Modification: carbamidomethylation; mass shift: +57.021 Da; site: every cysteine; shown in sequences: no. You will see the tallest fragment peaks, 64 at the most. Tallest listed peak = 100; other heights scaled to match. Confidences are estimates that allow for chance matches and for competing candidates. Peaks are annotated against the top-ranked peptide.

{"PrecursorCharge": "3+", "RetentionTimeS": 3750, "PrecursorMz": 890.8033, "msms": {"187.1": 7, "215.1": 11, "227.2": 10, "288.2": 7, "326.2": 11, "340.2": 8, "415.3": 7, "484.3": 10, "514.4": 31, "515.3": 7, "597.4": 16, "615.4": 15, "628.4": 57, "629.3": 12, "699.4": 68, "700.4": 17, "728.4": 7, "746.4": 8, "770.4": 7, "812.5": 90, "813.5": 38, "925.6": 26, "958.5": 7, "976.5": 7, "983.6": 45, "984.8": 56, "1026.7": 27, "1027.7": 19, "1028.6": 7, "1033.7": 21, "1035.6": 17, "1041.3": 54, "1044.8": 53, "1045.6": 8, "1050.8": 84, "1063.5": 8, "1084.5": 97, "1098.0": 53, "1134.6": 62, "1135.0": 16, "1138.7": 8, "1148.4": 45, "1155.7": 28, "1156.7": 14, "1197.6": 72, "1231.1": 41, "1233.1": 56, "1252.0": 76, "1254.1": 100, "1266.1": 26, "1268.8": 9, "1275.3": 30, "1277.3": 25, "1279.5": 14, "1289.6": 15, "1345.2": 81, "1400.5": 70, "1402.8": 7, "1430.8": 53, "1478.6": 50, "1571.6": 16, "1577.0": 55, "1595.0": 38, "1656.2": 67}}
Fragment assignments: 812.5 (y7) | 699.4 (y6) | 628.4 (y5) | 813.5 (y7 M+1) | 514.4 (y4) | 1155.7 (y10) | 1026.7 (y9) | 925.6 (y8) | 1027.7 (y9 M+1) | 1035.6 (a10) | 700.4 (y6 M+1) | 597.4 (b6-H2O) | 615.4 (b6) | 1289.6 (b12) | 1156.7 (y10 M+1) | 629.3 (y5 M+1) | 215.1 (b2) | 484.3 (b5-H2O) | 1268.8 (y11) | 1063.5 (b10) | 1138.7 (y10-NH3) | 1045.6 (b10-H2O) | 746.4 (b7) | 415.3 (b4) | 515.3 (y4 M+1) | 288.2 (y2) | 976.5 (b9) | 1402.8 (b13) | 728.4 (b7-H2O) | 187.1 (a2) | 958.5 (b9-H2O)
Putative peptide: TLAESIMTESPELIETIIANPEIR, firm
Modified residues: none
Formula: C116H196N28O41S
Share of listed intensity explained: 29%
Backbone bonds with an ion: 16 of 23
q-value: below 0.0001
Source protein: Prephenate dehydrogenase (Nmar_0545, A9A228)
Position in protein: 202-225
Protein's organism: Nitrosopumilus maritimus
Neutral mass: 2669.388 Da

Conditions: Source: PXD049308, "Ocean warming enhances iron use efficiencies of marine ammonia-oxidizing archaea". The biological source of the sample is Nitrosopumilus maritimus SCM1. Recorded for this sample: strain: SCM1; material: whole cells; medium: trace metal clean medium with 1 mM ammonia. Protease used: trypsin. Acquisition instrument: Orbitrap Fusion. Fragment tolerance: 0.5 m/z.